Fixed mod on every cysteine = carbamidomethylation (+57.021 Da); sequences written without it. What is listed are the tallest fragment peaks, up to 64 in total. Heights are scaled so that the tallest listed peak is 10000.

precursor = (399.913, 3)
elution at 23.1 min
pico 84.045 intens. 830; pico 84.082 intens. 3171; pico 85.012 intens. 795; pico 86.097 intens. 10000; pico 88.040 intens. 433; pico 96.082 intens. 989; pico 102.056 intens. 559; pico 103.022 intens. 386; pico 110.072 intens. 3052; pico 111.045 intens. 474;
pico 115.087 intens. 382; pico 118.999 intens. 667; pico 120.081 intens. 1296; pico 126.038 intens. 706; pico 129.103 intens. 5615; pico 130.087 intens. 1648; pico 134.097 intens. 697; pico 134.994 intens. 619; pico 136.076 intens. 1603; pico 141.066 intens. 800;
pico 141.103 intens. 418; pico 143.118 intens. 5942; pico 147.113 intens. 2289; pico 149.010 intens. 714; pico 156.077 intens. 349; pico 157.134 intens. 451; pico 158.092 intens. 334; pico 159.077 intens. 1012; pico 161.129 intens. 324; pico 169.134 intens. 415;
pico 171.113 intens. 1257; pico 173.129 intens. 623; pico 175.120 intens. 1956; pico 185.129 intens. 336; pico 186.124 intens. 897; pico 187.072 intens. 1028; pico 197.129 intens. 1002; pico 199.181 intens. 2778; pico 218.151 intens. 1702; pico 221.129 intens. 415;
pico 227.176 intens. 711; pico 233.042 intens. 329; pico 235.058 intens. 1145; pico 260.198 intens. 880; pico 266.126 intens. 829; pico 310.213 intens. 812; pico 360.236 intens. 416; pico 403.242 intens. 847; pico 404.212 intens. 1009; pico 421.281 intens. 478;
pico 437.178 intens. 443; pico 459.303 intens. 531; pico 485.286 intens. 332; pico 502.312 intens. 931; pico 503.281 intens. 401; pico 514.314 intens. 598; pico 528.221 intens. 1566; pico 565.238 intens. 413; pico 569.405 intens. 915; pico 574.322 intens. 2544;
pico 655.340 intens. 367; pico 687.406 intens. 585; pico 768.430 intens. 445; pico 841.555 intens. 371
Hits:
1) AVGESGKPVILK	very likely
Elemental formula: C54H96N14O16; Monoisotopic mass: 1196.7129 Da; Matched intensity: 46%; Protein match: Phospho-2-dehydro-3-deoxyheptonate aldolase (aroA, Q1Q3V0); Location: 197-208; Organism: Kuenenia stuttgartiensis; Observed mass: 1196.717 Da
Interpreted peaks:
pico 84.045 intens. 830 Imm-E-H2O; pico 84.082 intens. 3171 Imm-K-NH3; pico 85.012 intens. 795 ?; pico 86.097 intens. 10000 Imm-L/I; pico 88.040 intens. 433 ?; pico 96.082 intens. 989 ?; pico 102.056 intens. 559 Imm-E; pico 103.022 intens. 386 ?; pico 110.072 intens. 3052 ?; pico 111.045 intens. 474 ?;
pico 115.087 intens. 382 ?; pico 118.999 intens. 667 ?; pico 120.081 intens. 1296 ?; pico 126.038 intens. 706 ?; pico 129.103 intens. 5615 y1-H2O; pico 130.087 intens. 1648 y1-NH3; pico 134.097 intens. 697 ?; pico 134.994 intens. 619 ?; pico 136.076 intens. 1603 ?; pico 141.066 intens. 800 ?;
pico 141.103 intens. 418 ?; pico 143.118 intens. 5942 a2; pico 147.113 intens. 2289 y1; pico 149.010 intens. 714 ?; pico 156.077 intens. 349 ?; pico 157.134 intens. 451 ?; pico 158.092 intens. 334 ?; pico 159.077 intens. 1012 ?; pico 161.129 intens. 324 ?; pico 169.134 intens. 415 ?;
pico 171.113 intens. 1257 b2; pico 173.129 intens. 623 ?; pico 175.120 intens. 1956 ?; pico 185.129 intens. 336 ?; pico 186.124 intens. 897 ?; pico 187.072 intens. 1028 ?; pico 197.129 intens. 1002 ?; pico 199.181 intens. 2778 ?; pico 218.151 intens. 1702 ?; pico 221.129 intens. 415 ?;
pico 227.176 intens. 711 ?; pico 233.042 intens. 329 ?; pico 235.058 intens. 1145 ?; pico 260.198 intens. 880 y2; pico 266.126 intens. 829 ?; pico 310.213 intens. 812 int(PVI); pico 360.236 intens. 416 ?; pico 403.242 intens. 847 ?; pico 404.212 intens. 1009 ?; pico 421.281 intens. 478 y8^2;
pico 437.178 intens. 443 ?; pico 459.303 intens. 531 ?; pico 485.286 intens. 332 ?; pico 502.312 intens. 931 ?; pico 503.281 intens. 401 ?; pico 514.314 intens. 598 y10^2; pico 528.221 intens. 1566 ?; pico 565.238 intens. 413 ?; pico 569.405 intens. 915 y5; pico 574.322 intens. 2544 ?;
pico 655.340 intens. 367 ?; pico 687.406 intens. 585 ?; pico 768.430 intens. 445 ?; pico 841.555 intens. 371 y8

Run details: Organisms in this study: Candidatus Kuenenia stuttgartensis and Candidatus Brocadia sapporoensis. The study characterises the surface-layer protein glycosylation of anammox bacteria, mainly Ca. Kuenenia stuttgartiensis, using a new untargeted glycoproteomics approach that bins glycan masses from high-resolution shotgun proteomics data. Enrichment culture biomass and a gel-isolated putative surface-layer protein of Ca. Brocadia sapporoensis were analysed. Sample details: material: enrichment culture biomass. The digestion used trypsin. The instrument in this experiment was Q Exactive; ions were fragmented by HCD.